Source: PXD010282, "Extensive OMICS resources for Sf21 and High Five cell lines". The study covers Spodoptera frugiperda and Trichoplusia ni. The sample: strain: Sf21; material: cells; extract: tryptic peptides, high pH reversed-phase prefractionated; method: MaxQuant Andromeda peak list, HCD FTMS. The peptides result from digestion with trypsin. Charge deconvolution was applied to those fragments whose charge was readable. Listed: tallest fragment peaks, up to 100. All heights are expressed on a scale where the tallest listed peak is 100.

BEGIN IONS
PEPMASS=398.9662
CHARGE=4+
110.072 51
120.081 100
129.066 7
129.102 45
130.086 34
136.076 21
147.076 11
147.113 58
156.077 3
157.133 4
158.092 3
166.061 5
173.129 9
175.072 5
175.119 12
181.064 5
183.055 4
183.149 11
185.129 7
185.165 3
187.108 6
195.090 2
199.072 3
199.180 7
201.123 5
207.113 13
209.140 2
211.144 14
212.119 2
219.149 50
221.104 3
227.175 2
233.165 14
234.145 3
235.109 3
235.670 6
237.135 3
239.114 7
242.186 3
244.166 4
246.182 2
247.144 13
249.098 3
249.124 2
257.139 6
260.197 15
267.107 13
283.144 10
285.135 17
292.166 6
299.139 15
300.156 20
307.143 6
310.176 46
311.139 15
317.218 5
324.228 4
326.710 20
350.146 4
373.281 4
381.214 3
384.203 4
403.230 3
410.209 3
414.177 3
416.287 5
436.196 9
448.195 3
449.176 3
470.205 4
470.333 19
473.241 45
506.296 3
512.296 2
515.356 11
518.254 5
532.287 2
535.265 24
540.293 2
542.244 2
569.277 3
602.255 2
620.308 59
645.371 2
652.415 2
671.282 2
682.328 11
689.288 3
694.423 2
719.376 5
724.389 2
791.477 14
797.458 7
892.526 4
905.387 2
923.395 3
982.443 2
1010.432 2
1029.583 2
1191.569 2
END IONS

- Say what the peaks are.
  147.113	y1 +K
260.197	y2 +L
373.281	y3 +L
470.333	y4 +P
235.670	y4 2+
694.423	y6 +SH
791.477	y7 +P
892.526	y8 +T
1029.583	y9 +H
201.123	b2 +LS
129.102	y1-H2O
130.086	y1-NH3
242.186	y2-H2O
173.129	a2
324.228	int PLL
414.177	int FEH
532.287	int PSHPL
645.371	int PSHPLL
110.072	imm. H
120.081	imm. F

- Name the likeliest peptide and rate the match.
  LSSFEHTPSHPLLK (99%)

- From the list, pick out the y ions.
  y1, y2, y3, y4, y6, y7, y8 and y9.